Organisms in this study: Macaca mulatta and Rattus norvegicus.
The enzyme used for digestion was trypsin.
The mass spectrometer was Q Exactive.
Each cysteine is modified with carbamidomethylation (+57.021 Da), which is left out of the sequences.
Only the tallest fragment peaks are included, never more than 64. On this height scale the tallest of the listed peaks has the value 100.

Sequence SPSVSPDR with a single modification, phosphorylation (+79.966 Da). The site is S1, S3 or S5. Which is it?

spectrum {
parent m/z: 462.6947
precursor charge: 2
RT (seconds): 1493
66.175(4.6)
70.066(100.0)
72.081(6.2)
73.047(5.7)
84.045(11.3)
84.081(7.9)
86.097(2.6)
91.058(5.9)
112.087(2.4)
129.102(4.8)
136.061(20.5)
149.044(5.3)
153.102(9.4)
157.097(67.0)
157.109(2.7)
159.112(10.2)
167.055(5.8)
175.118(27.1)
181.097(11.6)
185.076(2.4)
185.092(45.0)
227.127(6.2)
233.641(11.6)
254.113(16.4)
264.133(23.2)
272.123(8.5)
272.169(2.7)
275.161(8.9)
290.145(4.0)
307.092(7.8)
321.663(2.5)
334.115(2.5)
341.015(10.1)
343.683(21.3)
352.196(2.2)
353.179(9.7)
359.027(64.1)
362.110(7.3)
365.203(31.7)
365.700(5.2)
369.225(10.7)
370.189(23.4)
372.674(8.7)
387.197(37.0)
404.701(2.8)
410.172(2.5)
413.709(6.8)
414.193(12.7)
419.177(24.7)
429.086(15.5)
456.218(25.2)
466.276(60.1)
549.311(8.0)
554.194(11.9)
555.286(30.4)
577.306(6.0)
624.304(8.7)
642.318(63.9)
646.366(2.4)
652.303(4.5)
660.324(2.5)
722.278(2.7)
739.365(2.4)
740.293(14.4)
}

On the basis of b3 at 272.123 and y4 at 554.194, the site that fits is S5, not S3. When tested against b2 at 185.092, y7 2+ at 419.177 and y6 at 740.293, the placement at S5 holds and the placement at S1 does not. Modification site S5, peptide SPSVS[+79.9663]PDR.

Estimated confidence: 0.99
Marked peaks: imm P 70.066; a2 157.097; y6-H3PO4 642.318; b2 185.092; y3 387.197; y5-H3PO4 555.286; y1 175.118; y4-H3PO4 456.218; y7 2+ 419.177; y7-H3PO4 2+ 370.189; b3-H2O 254.113; y6 740.293; y4 554.194; b4-H2O 353.179; b3 272.123; p-H3PO4 2+ 413.709; imm V 72.081; y2 290.145; y1-H2O 157.109; y6-H2O 722.278; y7-H2O 2+ 410.172; y6-H3PO4 2+ 321.663; y7-H3PO4 739.365; imm R-NH3 112.087